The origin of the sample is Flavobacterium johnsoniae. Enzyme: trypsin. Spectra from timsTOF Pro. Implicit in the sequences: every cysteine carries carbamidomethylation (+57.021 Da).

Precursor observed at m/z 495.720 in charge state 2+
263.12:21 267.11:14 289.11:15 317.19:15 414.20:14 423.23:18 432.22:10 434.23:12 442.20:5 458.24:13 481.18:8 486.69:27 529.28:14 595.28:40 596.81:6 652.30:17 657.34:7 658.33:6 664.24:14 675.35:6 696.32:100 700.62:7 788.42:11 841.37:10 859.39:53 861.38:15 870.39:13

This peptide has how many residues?
Residue count: 8.

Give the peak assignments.
432.22 [y4], 595.28 [y5], 696.32 [y6], 859.39 [y7], 414.20 [y4-H2O], 841.37 [y7-H2O], 267.11 [a2]

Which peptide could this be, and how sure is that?
MYTYDAAR
Reliability: very strong
Other possibilities: none

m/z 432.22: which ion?
m/z 432.22 corresponds to y4, i.e. the last 4 residues (DAAR), charge 1+.

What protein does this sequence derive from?
cellulase (SAMN05444388_101923, A0A1M5HMJ3), residues 259 to 266.

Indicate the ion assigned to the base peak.
m/z 696.32 is identified as y6, representing the last 6 residues (TYDAAR), charge 1+.

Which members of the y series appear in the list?
y4, y5, y6 and y7.